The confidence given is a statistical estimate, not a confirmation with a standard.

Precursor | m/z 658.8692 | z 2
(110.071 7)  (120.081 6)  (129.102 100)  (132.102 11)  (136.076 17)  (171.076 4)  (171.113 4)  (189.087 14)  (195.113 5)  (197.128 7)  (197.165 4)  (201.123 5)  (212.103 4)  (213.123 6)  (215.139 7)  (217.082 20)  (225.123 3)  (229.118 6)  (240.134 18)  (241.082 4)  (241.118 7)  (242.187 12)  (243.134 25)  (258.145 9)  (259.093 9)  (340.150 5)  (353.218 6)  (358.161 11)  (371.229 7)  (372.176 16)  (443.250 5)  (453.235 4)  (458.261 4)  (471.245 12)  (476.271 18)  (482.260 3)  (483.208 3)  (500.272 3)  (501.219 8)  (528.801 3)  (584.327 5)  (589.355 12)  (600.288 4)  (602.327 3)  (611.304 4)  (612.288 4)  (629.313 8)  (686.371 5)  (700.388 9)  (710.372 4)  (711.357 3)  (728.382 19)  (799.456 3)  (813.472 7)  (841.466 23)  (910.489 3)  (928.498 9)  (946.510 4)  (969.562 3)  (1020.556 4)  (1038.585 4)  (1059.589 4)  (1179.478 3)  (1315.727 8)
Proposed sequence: KELEEVLKSEL
Confidence: 99%
Modified residues: none | Formula: C58H101N13O21 | Monoisotopic mass: 1315.7235 Da | Mass error: +0.3 ppm | Intensity explained: 49% | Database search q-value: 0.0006 | Species: Homo sapiens | Order not fixed by the main ion series: K1-E2
Assignments: y2-18 (243.134); b7 (841.466); b6 (728.382); y4 (476.271); b2-18 (240.134); ELE internal (372.176); LEEV internal (471.245); y5 (589.355); EEV internal (358.161); y1 (132.102); b2 (258.145); y8-18 (928.498); a6 (700.388); ELEE internal (501.219); b5 (629.313); a7 (813.472); b3 (371.229); b2-17 (241.118); b3-18 (353.218); EEV-18 internal (340.150); b6-18 (710.372); b9-18 (1038.585); y4-18 (458.261); y9 (1059.589); y8 (946.510); b5-18 (611.304); b5-17 (612.288); b6-17 (711.357); b9^2 (528.801); y7-18 (799.456); b4-18 (482.260); b8 (969.562); b4 (500.272)

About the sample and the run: The biological material was derived from Homo sapiens. The sample: material: lung tumor tissue; clinical group: non-small cell lung carcinoma; extract: MHC class I immunoprecipitation (W6/32), eluted peptides. The peptides went into the measurement without being digested by a protease. The mass spectrometer was orbitrap.